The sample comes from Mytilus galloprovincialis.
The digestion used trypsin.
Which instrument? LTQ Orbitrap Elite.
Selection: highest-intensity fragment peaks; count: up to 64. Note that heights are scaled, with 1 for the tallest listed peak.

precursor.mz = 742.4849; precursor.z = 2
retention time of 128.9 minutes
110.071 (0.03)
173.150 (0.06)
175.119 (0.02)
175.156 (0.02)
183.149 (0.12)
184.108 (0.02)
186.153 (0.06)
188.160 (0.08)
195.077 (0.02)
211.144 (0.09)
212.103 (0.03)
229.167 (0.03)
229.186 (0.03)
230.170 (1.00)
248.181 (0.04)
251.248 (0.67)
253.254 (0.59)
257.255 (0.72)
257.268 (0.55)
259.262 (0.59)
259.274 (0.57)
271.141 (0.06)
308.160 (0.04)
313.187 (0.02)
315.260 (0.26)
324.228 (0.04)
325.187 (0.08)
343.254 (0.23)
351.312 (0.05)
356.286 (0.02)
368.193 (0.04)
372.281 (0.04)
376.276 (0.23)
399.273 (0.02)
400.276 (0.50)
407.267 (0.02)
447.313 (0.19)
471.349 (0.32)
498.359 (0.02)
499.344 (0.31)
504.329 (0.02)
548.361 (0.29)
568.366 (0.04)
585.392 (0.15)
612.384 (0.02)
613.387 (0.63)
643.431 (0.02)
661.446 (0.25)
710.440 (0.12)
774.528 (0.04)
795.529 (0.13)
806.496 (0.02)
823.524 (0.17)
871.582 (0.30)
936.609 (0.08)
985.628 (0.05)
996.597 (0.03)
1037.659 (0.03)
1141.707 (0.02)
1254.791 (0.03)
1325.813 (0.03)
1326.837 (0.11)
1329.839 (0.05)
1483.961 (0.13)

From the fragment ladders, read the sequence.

The precursor m/z of 742.4849 at charge 2+ translates to a neutral mass of 1482.955 Da.

y ladder, starting at 19.018 for water plus a proton, read from the C-terminus:
y1 376.276: +357.258 = K(+229.16)
y2 447.313: +71.037 = A
y3 548.361: +101.048 = T
y4 661.446: +113.085 = L/I
y5 774.528: +113.082 = L/I
y6 871.582: +97.054 = P
y7 985.628: +114.046 = N
y9 1141.707: +156.079 = a mass that would fit G + V
From the last y ion up to MH+: 342.26 = L/I with the terminal +229.16

The b ladder begins at 1.007 (a proton) and is read from the N-terminus:
b1 343.254: +342.247 = L/I with the terminal +229.16
b2 400.276: +57.022 = G
b3 499.344: +99.068 = V
b4 613.387: +114.043 = N
b5 710.440: +97.053 = P
b6 823.524: +113.084 = L/I
b7 936.609: +113.085 = L/I
b8 1037.659: +101.050 = T
From the final b ion to the full peptide (MH+, water subtracted): 428.29 = a mass that would fit A + K(+229.16)

(+229.16)-LGVNPILTAK(+229.16), calculated mass 1482.954 Da, is the peptide that was matched. The mass differences alone cannot distinguish L from I.

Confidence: almost certain, 99%
Assignments: 376.276 is y_1, 447.313 is y_2, 548.361 is y_3, 661.446 is y_4, 774.528 is y_5, 871.582 is y_6, 985.628 is y_7, 1141.707 is y_9, 343.254 is b_1, 400.276 is b_2, 499.344 is b_3, 613.387 is b_4, 710.440 is b_5, 823.524 is b_6, 936.609 is b_7, 1037.659 is b_8, 643.431 is y_4-H2O, 806.496 is b_6-NH3, 315.260 is a_1, 372.281 is a_2, 471.349 is a_3, 585.392 is a_4, 795.529 is a_6, 1483.961 is precursor, 271.141 is internal GVN, 324.228 is internal PIL, 325.187 is internal NPI, 368.193 is internal GVNP, 230.170 is whole tag